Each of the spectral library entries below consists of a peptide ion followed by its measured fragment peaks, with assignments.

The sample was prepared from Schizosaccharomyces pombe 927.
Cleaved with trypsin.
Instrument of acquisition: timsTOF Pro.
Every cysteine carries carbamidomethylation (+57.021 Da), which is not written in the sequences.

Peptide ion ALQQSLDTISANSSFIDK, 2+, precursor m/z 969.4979
* 3874.980 100
* 1938.016 66
* 1921.950 66
* 1919.963 80
* 1902.924 25
* 1754.860 95
* 1735.823 59 y16-H2O+
* 1718.805 72
* 1625.808 25 y15+
* 1607.786 29 y15-H2O+
* 1297.605 35 y12+
* 1081.549 29 y10+
* 971.529 34
* 952.506 91 b9-H2O+
* 881.434 71 y8+
* 857.438 49 b8+
* 839.414 40 b8-H2O+
* 812.407 24
* 810.396 68 y7+
* 756.388 31 b7+
* 709.350 20
* 697.358 65 y13-NH3++
* 696.361 37 y6+
* 641.362 20 b6+
* 624.338 57 b6-NH3+
* 623.347 41 b6-H2O+
* 609.322 31 y5+
* 572.263 38
* 530.279 37
* 528.272 56 b5+
* 522.297 53 y4+
* 510.264 60 b5-H2O+
* 510.220 20
* 441.241 66 b4+
* 440.216 22
* 439.234 25
* 370.210 26 int. LQQ
* 313.189 47 b3+
* 262.139 35 y2+
* 257.121 25
Probability: 99%

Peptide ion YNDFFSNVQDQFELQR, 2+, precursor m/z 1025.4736
* 2049.934 100 prec+
* 2033.906 16
* 1363.669 15 y11+
* 1276.635 4 y10+
* 1162.591 21 y9+
* 1063.515 54 y8+
* 987.427 7 b8+
* 970.392 11 b8-NH3+
* 970.356 4
* 952.401 6
* 936.427 4
* 935.459 24 y7+
* 889.347 5
* 886.912 5 y14++
* 871.330 6 b7-NH3+
* 821.423 6
* 820.440 11 y6+
* 803.414 4 y6-NH3+
* 774.320 6 b6+
* 739.278 4
* 710.318 5
* 692.375 21 y5+
* 687.281 16 b5+
* 669.256 12 b5-H2O+
* 659.286 11 a5+
* 642.261 11
* 627.239 5
* 589.272 4
* 545.302 25 y4+
* 541.231 6
* 540.205 23 b4+
* 532.272 4 y8++
* 512.213 22 a4+
* 495.188 11
* 416.265 12 y3+
* 393.139 34 b3+
* 377.143 13
* 346.084 4
* 303.176 5 y2+
* 278.113 8 b2+
Probability: 99%